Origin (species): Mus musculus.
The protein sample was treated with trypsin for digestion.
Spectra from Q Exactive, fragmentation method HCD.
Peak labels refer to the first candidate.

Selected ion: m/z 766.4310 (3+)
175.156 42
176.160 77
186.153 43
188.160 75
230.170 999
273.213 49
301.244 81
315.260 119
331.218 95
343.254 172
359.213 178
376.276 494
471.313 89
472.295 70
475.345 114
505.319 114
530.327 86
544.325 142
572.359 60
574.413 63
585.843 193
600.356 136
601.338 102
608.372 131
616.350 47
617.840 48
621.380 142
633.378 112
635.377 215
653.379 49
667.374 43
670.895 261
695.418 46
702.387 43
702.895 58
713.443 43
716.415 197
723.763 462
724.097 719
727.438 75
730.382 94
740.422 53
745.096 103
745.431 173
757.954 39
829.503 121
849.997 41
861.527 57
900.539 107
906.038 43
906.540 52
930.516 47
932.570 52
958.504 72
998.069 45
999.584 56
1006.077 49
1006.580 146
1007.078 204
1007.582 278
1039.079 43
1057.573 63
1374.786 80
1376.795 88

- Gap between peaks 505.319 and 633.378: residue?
  The gap equals 128.059 and corresponds to glutamine (Q), which has a residue mass of 128.059.

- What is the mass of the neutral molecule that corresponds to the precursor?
  2296.271 Da [(m/z − 1.00728) × 3].

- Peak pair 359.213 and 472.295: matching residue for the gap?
  Spacing 113.082 -> leucine or isoleucine (L/I), residue mass 113.084.

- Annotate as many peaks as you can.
    230.170 cleaved tag
  331.218 a1
  359.213 b1
  376.276 y1
  472.295 b2
  505.319 y2
  544.325 b5++
  601.338 b3
  616.350 y3-NH3
  617.840 b6++
  633.378 y3
  667.374 b7++
  702.387 a4
  702.895 b8++
  716.415 y4-CH4SO
  730.382 b4
  745.096 precursor-CH4SO+++
  745.431 precursor-CH4SO+++ isotope
  829.503 y5-CH4SO
  900.539 y6-CH4SO

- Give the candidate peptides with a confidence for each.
  [+229.1629]-ELEEK[+229.1629]M[+15.9949]VALM[+15.9949]QEK[+229.1629]
Conf.: 99%

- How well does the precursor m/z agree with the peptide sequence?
  Expected m/z 766.4282; deviation +3.7 ppm.

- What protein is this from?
  Myosin-4 (Myh4, Q5SX39), residues 876 to 888 (shared; other genes: 1).